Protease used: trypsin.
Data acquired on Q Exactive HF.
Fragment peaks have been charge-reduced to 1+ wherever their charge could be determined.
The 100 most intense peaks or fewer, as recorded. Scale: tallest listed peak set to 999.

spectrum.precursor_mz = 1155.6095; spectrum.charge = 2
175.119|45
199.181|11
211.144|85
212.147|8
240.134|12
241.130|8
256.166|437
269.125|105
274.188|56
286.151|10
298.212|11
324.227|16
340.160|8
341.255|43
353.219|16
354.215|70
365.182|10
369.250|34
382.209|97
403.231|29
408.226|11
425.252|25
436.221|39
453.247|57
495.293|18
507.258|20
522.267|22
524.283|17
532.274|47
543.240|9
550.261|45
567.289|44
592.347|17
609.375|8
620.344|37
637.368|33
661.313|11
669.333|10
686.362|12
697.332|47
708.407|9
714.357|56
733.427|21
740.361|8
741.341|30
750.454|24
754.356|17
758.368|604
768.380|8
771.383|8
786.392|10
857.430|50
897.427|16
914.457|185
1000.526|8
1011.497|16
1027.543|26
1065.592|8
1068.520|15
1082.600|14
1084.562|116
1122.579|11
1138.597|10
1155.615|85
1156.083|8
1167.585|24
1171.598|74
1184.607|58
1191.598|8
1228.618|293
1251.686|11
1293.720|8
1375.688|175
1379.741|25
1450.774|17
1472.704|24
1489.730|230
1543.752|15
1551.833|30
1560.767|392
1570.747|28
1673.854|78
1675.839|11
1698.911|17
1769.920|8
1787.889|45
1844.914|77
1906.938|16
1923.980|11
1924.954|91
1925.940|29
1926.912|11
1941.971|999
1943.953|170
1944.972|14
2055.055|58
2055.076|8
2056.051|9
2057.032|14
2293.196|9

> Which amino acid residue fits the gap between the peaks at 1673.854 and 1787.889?
The residue matching the gap of 114.035 is asparagine (N), residue mass 114.043.

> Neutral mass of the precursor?
2309.204 Da, calculated as (m/z − 1.00728) × 2.

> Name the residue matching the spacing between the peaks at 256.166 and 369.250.
Delta = 113.084; match: leucine or isoleucine (L/I) (residue mass 113.084).

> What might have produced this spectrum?
AALLPGNIANFGSGLGVPEEEVR
Conf.: 0.99

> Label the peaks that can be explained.
175.119 is y_1 | 211.144 is int(LP) | 212.147 is int(LP) iso1 | 256.166 is b_3 | 269.125 is int(PGN) | 274.188 is y_2 | 298.212 is int(ALL) | 324.227 is int(LLP) | 341.255 is a_4 | 369.250 is b_4 | 382.209 is int(LPGN) | 403.231 is y_3 | 453.247 is int(PGNIA) | 532.274 is y_4 | 567.289 is int(PGNIAN) | 609.375 is a_7 | 620.344 is b_7-NH3 | 637.368 is b_7 | 661.313 is y_5 | 733.427 is b_8-NH3 | 740.361 is y_6-H2O | 741.341 is y_6-NH3 | 750.454 is b_8 | 758.368 is y_6 | 857.430 is y_7 | 897.427 is y_8-NH3 | 914.457 is y_8 | 1027.543 is y_9 | 1082.600 is b_11 | 1084.562 is y_10 | 1155.615 is prec++ | 1171.598 is y_11 | 1228.618 is y_12 | 1375.688 is y_13 | 1379.741 is b_15-NH3 | 1472.704 is y_14-NH3 | 1489.730 is y_14 | 1543.752 is y_15-NH3 | 1560.767 is y_15 | 1673.854 is y_16 | 1787.889 is y_17 | 1844.914 is y_18 | 1924.954 is y_19-NH3 | 1941.971 is y_19 | 2055.055 is y_20 | 2056.051 is y_20 iso1